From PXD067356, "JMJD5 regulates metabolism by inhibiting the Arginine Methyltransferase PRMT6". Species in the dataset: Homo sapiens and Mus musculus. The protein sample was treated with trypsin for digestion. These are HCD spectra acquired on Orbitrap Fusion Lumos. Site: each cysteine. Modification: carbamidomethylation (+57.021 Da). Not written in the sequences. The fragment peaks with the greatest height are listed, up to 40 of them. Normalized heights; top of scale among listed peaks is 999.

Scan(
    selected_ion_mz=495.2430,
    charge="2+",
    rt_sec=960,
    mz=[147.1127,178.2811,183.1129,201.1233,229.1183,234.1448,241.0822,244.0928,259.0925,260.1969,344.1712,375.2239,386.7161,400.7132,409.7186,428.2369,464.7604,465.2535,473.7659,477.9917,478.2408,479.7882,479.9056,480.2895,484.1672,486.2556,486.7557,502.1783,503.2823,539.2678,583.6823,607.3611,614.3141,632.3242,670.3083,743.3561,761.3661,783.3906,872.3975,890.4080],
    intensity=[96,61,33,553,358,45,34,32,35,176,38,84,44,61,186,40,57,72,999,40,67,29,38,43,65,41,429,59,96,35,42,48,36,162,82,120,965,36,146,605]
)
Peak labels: y1 +K 147.1127; y2 +L 260.1969; y3 +D 375.2239; y4 +Q 503.2823; y5 +E 632.3242; y6 +E 761.3661; y7 +E 890.4080; b2 +VE 229.1183; y4-NH3 486.2556; y5-H2O 614.3141; y6-H2O 743.3561; y7-H2O 872.3975; a2 201.1233; int(EE-H2O) 241.0822; int(QD) 244.0928; int(EE) 259.0925; int(EEQD) 502.1783
Peptide candidates:
1) VEEEQDLK [0.99]
Mods: none | Monoisotopic mass: 988.4713 Da | Precursor error: +0.1 ppm | Intensity explained: 58% | Cleavages seen: 7 of 7